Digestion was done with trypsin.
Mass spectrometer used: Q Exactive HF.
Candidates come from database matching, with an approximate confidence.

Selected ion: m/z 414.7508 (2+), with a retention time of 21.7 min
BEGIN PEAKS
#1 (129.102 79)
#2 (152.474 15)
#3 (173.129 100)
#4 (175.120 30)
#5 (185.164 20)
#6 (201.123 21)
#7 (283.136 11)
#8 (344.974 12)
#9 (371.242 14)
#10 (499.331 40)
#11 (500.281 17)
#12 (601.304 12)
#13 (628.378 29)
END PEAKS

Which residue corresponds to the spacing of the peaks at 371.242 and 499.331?
A gap of 128.089 fits lysine (K), residue mass 128.095.

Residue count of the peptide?
The peptide has 7 residues.

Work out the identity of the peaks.
175.120 [y(1) +R]; 371.242 [y(3) +PV]; 499.331 [y(4) +K]; 628.378 [y(5) +E]; 201.123 [b(2) +LS]; 173.129 [a(2)]

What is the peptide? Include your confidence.
- LSEKPVR (0.90)

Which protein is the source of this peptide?
Carnitine O-acetyltransferase, mitochondrial (An18g01590, A0AAJ6VTD4, Aspergillus niger), residues 383 to 389; the same sequence is also encoded elsewhere (other genes: 6).